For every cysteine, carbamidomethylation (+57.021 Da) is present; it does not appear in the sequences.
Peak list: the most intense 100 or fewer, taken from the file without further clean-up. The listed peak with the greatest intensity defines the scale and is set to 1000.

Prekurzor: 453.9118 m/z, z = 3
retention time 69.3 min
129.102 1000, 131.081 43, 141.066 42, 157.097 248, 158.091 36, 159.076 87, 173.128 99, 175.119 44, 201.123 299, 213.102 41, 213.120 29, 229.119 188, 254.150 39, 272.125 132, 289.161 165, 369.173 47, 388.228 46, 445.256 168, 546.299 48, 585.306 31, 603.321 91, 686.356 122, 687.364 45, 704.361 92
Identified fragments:
129.102  a2
131.081  AS-CO internal
141.066  AS-H2O internal
157.097  b2
158.091  y1-NH3
159.076  AS internal
173.128  SI-CO internal
175.119  y1
201.123  SI internal
229.119  DL internal
272.125  b3
289.161  y3
388.228  y4
445.256  y5
546.299  y6
585.306  y7-H2O
603.321  y7
686.356  y8-H2O
687.364  y8-H2O M+1
704.361  y8
Likeliest peptide: GVDLASITGTGVGGR
Estimated confidence: 0.99
Theoretical neutral mass: 1358.7154 Da
Mass error: -1.3 ppm
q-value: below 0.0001
Measured neutral mass: 1358.714 Da

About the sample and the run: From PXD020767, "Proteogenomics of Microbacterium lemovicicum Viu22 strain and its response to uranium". The sample analysed here came from Microbacterium sp. LEw-1055. Experimental condition: strain: Viu22. enzyme=trypsin. Analysis was carried out on Q Exactive HF.